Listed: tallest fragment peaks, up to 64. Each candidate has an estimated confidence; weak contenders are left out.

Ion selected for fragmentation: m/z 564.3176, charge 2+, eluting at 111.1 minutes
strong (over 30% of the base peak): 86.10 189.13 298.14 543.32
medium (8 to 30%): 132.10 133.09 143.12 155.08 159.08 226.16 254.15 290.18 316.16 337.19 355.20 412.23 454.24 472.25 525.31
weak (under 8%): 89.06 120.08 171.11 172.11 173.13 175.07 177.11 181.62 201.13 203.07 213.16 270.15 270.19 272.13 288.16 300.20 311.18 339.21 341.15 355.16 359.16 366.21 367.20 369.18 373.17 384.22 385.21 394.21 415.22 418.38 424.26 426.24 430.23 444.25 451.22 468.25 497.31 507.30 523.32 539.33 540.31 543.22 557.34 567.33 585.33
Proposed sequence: DSIVGLPGVTGL (prob. 0.99)
Molecular formula: C50H86N12O17
Precursor error: -2.4 ppm
Intensity explained: 73%
Precursor neutral mass: 1126.621 Da
Order not fixed by the main ion series: D1-S2, P7-V9
Identified fragments:
132.10: y1+
189.13: y2+
290.18: y3+
543.32: y6+
203.07: b2+
316.16: b3+
415.22: b4+
472.25: b5+
585.33: b6+
525.31: y6-H2O+
298.14: b3-H2O+
454.24: b5-H2O+
567.33: b6-H2O+
175.07: a2+
288.16: a3+
444.25: a5+
557.34: a6+
155.08: int PG
159.08: int TG
173.13: int SI-CO
201.13: int SI
213.16: int IV
254.15: int PGV
270.19: int IVG
300.20: int SIV
355.20: int PGVT
412.23: int PGVTG
86.10: imm L/I

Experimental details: The sample material stems from Arabidopsis thaliana. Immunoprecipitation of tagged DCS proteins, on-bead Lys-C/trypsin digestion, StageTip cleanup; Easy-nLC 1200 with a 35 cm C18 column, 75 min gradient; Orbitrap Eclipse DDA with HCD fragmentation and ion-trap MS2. Recorded for this sample: genotype: DCS1 overexpression (YFP tag); treatment: immunoprecipitation bait DCS1 (YFP tag). The enzyme used for digestion was trypsin. MS/MS fragmentation: HCD.